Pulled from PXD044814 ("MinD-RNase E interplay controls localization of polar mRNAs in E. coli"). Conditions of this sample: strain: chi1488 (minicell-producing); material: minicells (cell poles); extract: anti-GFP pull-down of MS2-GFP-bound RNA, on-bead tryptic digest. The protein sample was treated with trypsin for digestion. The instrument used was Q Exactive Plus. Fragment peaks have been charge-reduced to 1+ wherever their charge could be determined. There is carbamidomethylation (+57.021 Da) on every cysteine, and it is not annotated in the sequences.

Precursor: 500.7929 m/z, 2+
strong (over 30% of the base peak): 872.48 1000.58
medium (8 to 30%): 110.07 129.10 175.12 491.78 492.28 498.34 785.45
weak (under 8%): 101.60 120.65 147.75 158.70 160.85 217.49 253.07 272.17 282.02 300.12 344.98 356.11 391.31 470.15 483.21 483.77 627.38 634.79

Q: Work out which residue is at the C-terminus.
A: Arginine, R.

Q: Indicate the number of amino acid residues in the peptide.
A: Residue count: 9.

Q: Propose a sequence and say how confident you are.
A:
- KSGTEPLIR - high

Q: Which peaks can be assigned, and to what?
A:
- y1, 175.12
- precursor-H2O++, 491.78
- precursor-NH3++, 492.28
- y4, 498.34
- y5, 627.38
- y7, 785.45
- y8, 872.48
- precursor, 1000.58

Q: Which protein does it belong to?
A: Phosphoglucosamine mutase (glmM, Q8X9L2), residues 412 to 420.

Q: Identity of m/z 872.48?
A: m/z 872.48 is due to y8, that is, the last 8 residues (SGTEPLIR), charge 1+.